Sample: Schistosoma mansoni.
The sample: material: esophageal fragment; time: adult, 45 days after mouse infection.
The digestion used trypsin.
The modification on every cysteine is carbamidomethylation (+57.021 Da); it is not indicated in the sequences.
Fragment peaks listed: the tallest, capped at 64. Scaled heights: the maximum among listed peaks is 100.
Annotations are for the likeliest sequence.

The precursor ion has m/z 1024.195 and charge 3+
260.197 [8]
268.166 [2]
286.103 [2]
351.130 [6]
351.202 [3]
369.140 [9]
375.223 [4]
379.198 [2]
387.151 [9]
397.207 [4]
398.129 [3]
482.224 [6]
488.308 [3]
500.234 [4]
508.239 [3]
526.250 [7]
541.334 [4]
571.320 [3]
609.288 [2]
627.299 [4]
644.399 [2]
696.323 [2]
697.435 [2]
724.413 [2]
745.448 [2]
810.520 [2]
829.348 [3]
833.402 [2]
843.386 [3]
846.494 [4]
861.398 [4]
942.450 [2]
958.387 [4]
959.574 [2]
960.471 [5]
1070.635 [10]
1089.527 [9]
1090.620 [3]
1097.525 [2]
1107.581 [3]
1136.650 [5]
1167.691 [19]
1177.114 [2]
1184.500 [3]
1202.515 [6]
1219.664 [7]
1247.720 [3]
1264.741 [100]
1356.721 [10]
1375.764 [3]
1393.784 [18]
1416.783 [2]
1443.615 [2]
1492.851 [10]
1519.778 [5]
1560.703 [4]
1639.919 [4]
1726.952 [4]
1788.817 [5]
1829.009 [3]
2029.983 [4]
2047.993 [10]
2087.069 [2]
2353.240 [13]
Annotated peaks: y11 (1264.741), y10 (1167.691), y12 (1393.784), y21 (2353.240), y13 (1492.851), y9 (1070.635), b4-H2O (387.151), int. PGIEE (526.250), b17-H2O (1788.817), b15-H2O (1560.703), y15 (1726.952), y5 (541.334), y14 (1639.919), int. EPGI (397.207), b5-H2O (500.234), int. PGIEET (627.299), y11-NH3 (1247.720), y12-H2O (1375.764), int. PGI (268.166), y7 (810.520), y6 (697.435), int. PPPYLR (724.413), y21++ (1177.114), b3-H2O (286.103)
Call: ESSTIAEPGIEETSFVEPPPYLRPPLSK - probable, 90%
PTMs: none; Monoisotopic mass: 3069.5546 Da; Share of listed intensity explained: 60%; Bond coverage: 11 of 27; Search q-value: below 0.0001; From protein: Disulfide oxidoreductase, putative (A0A3Q0KMX7)